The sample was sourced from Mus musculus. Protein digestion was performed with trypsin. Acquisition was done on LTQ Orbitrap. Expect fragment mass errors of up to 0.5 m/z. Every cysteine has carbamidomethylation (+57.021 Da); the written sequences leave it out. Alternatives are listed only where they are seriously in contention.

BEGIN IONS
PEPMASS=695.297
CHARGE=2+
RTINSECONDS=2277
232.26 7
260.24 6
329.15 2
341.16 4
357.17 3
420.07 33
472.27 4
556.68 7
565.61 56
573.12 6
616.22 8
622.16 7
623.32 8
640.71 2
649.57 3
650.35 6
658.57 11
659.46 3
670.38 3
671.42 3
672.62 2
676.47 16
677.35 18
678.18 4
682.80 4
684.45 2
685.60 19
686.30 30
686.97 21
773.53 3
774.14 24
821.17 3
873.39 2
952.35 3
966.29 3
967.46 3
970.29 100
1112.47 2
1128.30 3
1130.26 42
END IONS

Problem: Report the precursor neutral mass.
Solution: 1388.579 Da [(m/z − 1.00728) × 2].

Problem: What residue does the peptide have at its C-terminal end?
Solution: Arginine (R).

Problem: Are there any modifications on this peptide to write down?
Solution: Yes, it is modified: a heavy SILAC label on R11.

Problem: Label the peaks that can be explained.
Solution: 341.16 -> y2; 420.07 -> b3; 472.27 -> y3; 565.61 -> y9^2+; 573.12 -> y4; 616.22 -> b5; 686.30 -> precursor-18^2+; 774.14 -> y6; 873.39 -> y7; 952.35 -> y8-18; 970.29 -> y8; 1112.47 -> y9-18; 1130.26 -> y9

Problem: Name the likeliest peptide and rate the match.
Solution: CVCPVSNTMCR[+6.0201]
Confidence: 99%

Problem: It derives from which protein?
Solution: EGF-containing fibulin-like extracellular matrix protein 1 (Efemp1, Q8BPB5), residues 377 to 387.

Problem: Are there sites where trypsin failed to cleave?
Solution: No missed cleavages.